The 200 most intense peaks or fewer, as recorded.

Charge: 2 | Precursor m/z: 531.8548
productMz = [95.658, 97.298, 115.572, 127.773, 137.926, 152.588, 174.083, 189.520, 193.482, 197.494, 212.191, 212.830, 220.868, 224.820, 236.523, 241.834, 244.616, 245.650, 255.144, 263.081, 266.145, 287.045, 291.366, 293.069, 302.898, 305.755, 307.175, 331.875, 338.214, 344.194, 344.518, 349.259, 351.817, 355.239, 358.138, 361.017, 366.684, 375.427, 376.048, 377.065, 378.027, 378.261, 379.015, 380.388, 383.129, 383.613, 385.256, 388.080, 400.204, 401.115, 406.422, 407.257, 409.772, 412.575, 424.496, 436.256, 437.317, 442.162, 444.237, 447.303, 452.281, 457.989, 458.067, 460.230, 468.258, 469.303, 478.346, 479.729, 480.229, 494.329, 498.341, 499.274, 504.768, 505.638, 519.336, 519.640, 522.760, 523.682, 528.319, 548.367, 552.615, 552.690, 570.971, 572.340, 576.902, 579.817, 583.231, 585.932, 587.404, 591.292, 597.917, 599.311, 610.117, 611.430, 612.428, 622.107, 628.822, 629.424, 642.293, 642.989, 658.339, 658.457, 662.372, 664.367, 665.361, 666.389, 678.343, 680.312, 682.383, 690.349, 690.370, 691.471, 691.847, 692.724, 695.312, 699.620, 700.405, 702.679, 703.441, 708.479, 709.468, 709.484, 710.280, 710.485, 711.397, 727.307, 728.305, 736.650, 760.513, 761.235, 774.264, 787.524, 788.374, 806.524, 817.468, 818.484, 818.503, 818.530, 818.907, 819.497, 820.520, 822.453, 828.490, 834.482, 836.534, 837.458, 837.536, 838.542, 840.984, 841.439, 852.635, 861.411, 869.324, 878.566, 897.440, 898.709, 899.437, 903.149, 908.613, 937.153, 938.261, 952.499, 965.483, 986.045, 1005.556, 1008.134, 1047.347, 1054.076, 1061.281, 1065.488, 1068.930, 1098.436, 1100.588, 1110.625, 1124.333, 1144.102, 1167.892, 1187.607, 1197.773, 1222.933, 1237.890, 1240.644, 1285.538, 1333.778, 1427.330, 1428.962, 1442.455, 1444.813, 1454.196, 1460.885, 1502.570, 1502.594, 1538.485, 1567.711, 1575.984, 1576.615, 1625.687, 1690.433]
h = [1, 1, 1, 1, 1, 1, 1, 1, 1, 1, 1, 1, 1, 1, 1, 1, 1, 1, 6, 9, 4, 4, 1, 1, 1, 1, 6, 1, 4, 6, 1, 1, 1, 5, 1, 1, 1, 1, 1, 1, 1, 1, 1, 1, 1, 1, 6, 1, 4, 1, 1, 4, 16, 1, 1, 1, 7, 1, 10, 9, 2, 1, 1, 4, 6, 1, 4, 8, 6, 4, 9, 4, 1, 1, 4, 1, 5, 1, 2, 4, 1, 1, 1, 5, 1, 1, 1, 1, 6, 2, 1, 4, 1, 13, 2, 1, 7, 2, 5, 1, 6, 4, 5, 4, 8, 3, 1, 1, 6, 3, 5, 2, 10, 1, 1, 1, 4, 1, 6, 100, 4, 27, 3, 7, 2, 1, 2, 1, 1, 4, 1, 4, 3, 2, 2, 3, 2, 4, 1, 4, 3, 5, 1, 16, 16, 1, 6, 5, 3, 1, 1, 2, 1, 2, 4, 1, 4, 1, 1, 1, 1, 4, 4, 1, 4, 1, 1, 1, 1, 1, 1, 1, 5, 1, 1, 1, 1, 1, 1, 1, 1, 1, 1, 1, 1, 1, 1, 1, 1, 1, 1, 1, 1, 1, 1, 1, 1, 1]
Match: LLQPLLIPR - 0.99
Mods: none
Calculated mass: 1061.6961 Da
Share of listed intensity explained: 36%
Cleavages seen: 5 of 8
Precursor neutral mass: 1061.695 Da
Order taken from the database: I7-R9
Peak labels: {"385.256": "y3", "498.341": "y4", "611.430": "y5", "708.479": "y6", "836.534": "y7", "355.239": "b3", "452.281": "b4", "255.144": "y2-NH3", "819.497": "y7-NH3", "338.214": "b3-NH3", "437.317": "internal-PLLI", "612.428": "y5 iso1", "709.484": "y6 iso1", "710.485": "y6 iso2", "837.536": "y7 iso1", "838.542": "y7 iso2"}

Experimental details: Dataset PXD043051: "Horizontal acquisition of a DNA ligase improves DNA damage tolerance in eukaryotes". The biological material was derived from Adineta vaga. The protease here was trypsin. Acquisition instrument: timsTOF Pro.